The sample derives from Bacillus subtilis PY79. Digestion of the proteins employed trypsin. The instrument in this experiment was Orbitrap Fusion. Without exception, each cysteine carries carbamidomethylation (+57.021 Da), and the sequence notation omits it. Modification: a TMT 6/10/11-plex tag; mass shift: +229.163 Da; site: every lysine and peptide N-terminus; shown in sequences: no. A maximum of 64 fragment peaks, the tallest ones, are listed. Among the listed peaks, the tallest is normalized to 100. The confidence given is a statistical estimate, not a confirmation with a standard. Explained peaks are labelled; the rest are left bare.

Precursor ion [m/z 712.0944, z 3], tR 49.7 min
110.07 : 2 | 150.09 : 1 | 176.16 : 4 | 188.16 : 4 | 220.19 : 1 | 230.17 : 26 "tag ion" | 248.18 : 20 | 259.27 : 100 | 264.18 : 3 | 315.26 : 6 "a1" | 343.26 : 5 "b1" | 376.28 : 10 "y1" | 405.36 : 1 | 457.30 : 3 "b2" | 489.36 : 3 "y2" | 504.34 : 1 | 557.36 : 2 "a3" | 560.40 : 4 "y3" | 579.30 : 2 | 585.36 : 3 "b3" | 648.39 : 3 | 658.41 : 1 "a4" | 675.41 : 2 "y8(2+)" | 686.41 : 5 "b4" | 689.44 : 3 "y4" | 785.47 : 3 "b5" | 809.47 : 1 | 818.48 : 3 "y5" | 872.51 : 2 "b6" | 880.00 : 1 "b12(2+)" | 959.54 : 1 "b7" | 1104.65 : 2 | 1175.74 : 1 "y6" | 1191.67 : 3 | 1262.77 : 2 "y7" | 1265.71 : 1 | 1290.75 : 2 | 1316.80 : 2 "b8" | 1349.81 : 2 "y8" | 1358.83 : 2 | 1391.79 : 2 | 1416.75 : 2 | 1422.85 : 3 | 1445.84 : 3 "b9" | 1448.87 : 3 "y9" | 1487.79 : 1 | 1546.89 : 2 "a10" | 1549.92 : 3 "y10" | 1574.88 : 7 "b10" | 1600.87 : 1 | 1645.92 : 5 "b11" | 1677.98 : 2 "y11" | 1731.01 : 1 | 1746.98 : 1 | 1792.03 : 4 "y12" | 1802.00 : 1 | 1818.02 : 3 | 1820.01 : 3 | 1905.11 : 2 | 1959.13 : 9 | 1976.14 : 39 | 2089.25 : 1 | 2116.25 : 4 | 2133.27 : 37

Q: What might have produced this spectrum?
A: LNQTVSSKEEAIK
Estimated confidence: 0.99